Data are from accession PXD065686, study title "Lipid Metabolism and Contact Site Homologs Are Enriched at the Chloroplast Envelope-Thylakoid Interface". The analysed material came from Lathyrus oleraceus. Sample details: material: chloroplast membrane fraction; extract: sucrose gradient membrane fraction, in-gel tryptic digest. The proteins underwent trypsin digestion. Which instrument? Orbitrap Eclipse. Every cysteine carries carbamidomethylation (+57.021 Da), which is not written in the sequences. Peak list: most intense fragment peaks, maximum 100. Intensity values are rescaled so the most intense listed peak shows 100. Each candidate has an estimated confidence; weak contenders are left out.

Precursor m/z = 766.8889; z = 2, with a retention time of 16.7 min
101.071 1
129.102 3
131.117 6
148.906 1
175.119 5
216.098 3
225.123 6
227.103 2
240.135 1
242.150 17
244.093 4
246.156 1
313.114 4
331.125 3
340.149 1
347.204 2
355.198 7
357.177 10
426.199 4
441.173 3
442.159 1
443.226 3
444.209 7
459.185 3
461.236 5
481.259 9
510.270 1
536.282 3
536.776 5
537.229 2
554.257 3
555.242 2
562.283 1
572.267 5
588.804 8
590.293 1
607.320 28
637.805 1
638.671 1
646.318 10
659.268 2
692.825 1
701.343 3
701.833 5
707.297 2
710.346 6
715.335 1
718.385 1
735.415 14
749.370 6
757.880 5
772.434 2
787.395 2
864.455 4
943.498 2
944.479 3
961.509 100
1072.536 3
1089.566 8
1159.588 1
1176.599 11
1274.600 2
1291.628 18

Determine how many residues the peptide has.
Length: 13 residues.

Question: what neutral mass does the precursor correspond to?
Mass (neutral) 1531.763 Da, computed as (m/z − 1.00728) × 2.

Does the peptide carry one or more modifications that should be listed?
No modifications to list.

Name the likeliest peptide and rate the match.
1. LQDSQPEKPYTAR [confident]

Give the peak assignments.
mz,ion
101.071,Imm-Q
175.119,y1
216.098,internal-SQ
225.123,b2-NH3
227.103,internal-PE
242.150,b2
244.093,internal-QD
246.156,y2
313.114,internal-QDS-H2O
331.125,internal-QDS
340.149,b3-NH3
347.204,y3
355.198,internal-PEK
357.177,b3
426.199,b4-H2O
444.209,b4
459.185,internal-QDSQ
481.259,y8^2
510.270,y4
536.282,y9-H2O^2
536.776,y9-NH3^2
554.257,b5-H2O
555.242,b5-NH3
572.267,b5
588.804,y10^2
590.293,y5-NH3
607.320,y5
637.805,y11-NH3^2
646.318,y11^2
701.343,y12-H2O^2
701.833,y12-NH3^2
710.346,y12^2
718.385,y6-NH3
735.415,y6
757.880,prec-H2O^2
864.455,y7
943.498,y8-H2O
944.479,y8-NH3
961.509,y8
1072.536,y9-NH3
1089.566,y9
1176.599,y10
1274.600,y11-NH3
1291.628,y11

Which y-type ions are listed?
y1, y2, y3, y4, y5, y6, y7, y8, y9, y10, y11 and y12.

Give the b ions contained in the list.
b2, b3, b4 and b5.

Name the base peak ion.
Ion: y8. m/z: 961.509. Corresponds to the last 8 residues (PEKPYTAR), charge 1+.